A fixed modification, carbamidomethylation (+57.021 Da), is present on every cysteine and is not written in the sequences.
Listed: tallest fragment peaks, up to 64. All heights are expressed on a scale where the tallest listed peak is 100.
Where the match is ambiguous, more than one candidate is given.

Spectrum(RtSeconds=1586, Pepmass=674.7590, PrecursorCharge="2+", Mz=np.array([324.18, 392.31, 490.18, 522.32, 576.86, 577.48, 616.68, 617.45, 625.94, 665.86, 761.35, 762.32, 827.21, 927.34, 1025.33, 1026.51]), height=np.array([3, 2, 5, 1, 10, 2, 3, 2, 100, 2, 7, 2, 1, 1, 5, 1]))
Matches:
1) RS[+79.9663]PS[+79.9663]PAAMSER (0.90)
Modified residues: phosphorylation on S2 and phosphorylation on S4
Chemical formula: C47H83N17O23P2S
Intensity explained: 86%
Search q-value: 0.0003
Protein match: VCP nuclear cofactor family member 1 (Vcf1, A2A6P4)
Position in protein: 61-71
Organism: Mus musculus
Annotated peaks:
- 324.18: b2
- 490.18: b4-H3PO4
- 522.32: y4
- 625.94: prec-H3PO4++
- 761.35: y7
- 762.32: y7 M+1
- 827.21: b7
- 927.34: y9-H3PO4
- 1025.33: y9
- 1026.51: y9 M+1

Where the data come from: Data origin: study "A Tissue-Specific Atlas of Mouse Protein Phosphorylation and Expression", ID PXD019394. Source organism: Mus musculus. Protein cleavage by trypsin. Acquisition: CID on LTQ Orbitrap. The fragment scans are low resolution (about ±0.5 m/z).